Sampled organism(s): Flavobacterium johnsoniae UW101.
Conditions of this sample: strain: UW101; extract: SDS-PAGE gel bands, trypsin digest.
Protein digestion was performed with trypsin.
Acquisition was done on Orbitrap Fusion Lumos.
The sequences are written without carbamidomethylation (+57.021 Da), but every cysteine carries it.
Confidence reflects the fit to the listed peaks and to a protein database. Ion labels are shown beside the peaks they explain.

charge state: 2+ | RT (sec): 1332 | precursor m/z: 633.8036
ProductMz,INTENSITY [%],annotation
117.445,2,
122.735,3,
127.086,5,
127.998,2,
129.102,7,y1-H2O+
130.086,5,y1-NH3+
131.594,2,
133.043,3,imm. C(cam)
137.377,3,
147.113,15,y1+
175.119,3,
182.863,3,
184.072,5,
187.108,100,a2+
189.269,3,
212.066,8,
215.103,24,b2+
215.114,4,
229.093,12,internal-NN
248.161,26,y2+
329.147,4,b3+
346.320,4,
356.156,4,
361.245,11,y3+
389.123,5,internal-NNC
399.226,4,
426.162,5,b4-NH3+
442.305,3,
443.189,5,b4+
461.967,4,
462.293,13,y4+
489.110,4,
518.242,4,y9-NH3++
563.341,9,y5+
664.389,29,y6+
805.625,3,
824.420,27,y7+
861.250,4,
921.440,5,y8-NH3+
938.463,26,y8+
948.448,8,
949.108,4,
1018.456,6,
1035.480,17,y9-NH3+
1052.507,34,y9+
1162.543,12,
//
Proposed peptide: DVNNCTTTLTK
Confidence in the match: 99%
Elemental formula: C50H87N15O21S | Monoisotopic mass: 1265.5922 Da | Error: +0.4 ppm | Matched intensity: 79% | Cleavages seen: 9 of 10 | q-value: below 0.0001 | Source protein: Two component regulator three Y domain protein (Fjoh_0602, A5FMD2) | Protein positions: 1704-1714 | Protein's organism: Flavobacterium johnsoniae